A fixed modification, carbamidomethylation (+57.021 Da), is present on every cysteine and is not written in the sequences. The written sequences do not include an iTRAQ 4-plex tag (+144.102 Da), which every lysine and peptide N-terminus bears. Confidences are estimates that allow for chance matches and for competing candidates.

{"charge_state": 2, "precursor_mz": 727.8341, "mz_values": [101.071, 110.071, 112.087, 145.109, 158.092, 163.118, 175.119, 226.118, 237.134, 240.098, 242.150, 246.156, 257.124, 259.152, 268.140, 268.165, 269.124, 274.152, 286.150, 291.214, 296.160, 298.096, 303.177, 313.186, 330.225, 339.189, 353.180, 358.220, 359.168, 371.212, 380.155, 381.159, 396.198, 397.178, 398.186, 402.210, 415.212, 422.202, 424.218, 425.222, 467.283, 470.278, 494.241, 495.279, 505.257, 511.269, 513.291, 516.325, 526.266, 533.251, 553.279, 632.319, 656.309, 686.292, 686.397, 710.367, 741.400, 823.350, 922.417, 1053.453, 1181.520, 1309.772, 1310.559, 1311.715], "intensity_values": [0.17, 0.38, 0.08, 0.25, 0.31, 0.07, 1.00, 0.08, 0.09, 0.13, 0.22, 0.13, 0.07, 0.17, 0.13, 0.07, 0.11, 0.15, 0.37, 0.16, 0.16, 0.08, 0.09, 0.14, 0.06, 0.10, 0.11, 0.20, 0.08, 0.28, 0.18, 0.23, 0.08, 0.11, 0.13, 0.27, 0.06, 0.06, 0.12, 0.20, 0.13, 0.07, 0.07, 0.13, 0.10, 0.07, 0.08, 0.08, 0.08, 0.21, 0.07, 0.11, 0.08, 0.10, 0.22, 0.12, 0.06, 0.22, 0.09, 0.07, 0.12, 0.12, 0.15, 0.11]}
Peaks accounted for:
m/z 175.119: y1
m/z 110.071: imm H
m/z 158.092: y1-NH3
m/z 402.210: b2
m/z 145.109: cleaved tag
m/z 823.350: y6
m/z 533.251: b3
m/z 101.071: imm Q
m/z 274.152: b1
m/z 246.156: a1
m/z 1181.520: y9
m/z 632.319: b4
m/z 686.292: y5
m/z 505.257: a3
m/z 922.417: y7
m/z 112.087: imm R-NH3
m/z 526.266: y4
m/z 1053.453: y8
m/z 422.202: y3-NH3
Sequences that fit:
  EQMVHCSYTR, probability 99%
Modifications: only the fixed ones; Chemical formula: C57[13C]3H95N18[15N]O19S2; Precursor error: -1.9 ppm; Bond coverage: 7 of 9; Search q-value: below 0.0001; Precursor neutral mass: 1453.654 Da

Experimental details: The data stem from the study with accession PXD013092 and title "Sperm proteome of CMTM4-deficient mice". The sample material stems from Mus musculus. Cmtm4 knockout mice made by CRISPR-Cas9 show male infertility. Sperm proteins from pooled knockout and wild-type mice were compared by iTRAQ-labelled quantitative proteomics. Sample details: material: sperm; itraq mix: Cmtm4 knockout and wild type. The protein sample was treated with trypsin for digestion. The instrument was Q Exactive.